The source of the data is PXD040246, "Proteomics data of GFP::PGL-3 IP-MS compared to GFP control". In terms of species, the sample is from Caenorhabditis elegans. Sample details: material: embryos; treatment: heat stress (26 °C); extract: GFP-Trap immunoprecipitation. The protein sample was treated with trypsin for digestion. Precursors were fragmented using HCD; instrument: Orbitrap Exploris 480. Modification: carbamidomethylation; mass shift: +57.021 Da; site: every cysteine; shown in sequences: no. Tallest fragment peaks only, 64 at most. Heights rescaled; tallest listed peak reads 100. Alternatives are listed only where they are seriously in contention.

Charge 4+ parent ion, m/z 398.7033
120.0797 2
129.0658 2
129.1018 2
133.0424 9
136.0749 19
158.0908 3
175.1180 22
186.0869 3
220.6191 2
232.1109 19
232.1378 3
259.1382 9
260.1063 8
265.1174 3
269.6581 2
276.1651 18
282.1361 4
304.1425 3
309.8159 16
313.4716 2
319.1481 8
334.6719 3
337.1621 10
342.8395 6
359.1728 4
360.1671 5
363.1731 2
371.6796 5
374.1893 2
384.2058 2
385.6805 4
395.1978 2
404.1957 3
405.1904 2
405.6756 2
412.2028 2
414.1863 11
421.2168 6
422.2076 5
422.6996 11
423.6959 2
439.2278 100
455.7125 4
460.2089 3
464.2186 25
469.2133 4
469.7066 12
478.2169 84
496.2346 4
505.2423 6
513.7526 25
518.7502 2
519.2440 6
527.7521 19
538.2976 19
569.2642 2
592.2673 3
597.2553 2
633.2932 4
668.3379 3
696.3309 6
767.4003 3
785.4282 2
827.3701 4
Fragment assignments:
y(1): 175.1180
y(2): 276.1651
y(3): 439.2278
y(4): 538.2976
b(2): 260.1063
b(3): 359.1728
b(4): 496.2346
b(5): 633.2932
b(6)++: 385.6805
b(7): 827.3701
b(7)++: 414.1863
b(8)++: 478.2169
b(8)+++: 319.1481
b(9)++: 527.7521
y(1)-NH3: 158.0908
y(2)-NH3: 259.1382
y(3)-H2O: 421.2168
y(3)-NH3: 422.2076
b(7)-H2O++: 405.1904
b(8)-H2O++: 469.2133
b(8)-NH3++: 469.7066
b(9)-H2O++: 518.7502
b(9)-NH3++: 519.2440
a(1): 133.0424
a(2): 232.1109
GQ internal: 186.0869
YT internal: 265.1174
VHH internal: 374.1893
Y immonium: 136.0749
Candidate: CVVHHHGQVVYTR
Certainty: 99%
PTMs: only the fixed ones
Precursor mass error: +0.2 ppm
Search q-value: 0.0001
Source protein: Small ribosomal subunit protein eS25 (rps-25, P52821)
Position in protein: 95-107
Organism: Caenorhabditis elegans
Order not shown by the fragments: C1-V2